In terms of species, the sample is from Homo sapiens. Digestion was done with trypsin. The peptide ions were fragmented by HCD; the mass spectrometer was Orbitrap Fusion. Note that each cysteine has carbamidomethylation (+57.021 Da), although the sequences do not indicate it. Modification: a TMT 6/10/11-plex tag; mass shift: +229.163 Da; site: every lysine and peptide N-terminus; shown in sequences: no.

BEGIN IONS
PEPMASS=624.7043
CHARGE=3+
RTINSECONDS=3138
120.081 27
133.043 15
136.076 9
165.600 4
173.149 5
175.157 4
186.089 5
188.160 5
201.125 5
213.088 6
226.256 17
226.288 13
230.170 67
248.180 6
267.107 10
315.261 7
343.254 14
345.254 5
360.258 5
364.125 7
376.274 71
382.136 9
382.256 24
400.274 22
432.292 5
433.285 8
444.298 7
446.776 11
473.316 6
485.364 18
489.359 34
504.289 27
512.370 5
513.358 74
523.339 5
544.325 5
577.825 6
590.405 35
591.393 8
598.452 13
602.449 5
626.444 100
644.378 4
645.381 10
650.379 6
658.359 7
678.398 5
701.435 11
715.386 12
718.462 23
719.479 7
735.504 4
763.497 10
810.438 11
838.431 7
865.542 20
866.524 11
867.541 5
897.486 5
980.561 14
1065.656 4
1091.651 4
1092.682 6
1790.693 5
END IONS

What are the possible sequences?
1. IGILHEN(deam)FQTLK: confident

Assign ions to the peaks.
120.081 -> imm(F); 230.170 -> tag ion; 267.107 -> int(HE); 315.261 -> a1; 343.254 -> b1; 364.125 -> int(HEN(deam)-H2O); 376.274 -> y1; 382.136 -> int(HEN(deam)); 382.256 -> b5^2; 400.274 -> b2; 446.776 -> b6^2; 485.364 -> a3; 489.359 -> y2; 504.289 -> b7^2; 513.358 -> b3; 577.825 -> b8^2; 590.405 -> y3; 598.452 -> a4; 626.444 -> b4; 701.435 -> y4-NH3; 718.462 -> y4; 735.504 -> a5; 763.497 -> b5; 865.542 -> y5; 980.561 -> y6

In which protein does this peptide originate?
Cytoplasmic dynein 1 light intermediate chain 1 (DYNC1LI1, Q9Y6G9), residues 333 to 344.

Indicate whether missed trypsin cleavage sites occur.
None were missed.

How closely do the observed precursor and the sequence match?
Against the calculated m/z of 624.7047, the error is -0.6 ppm.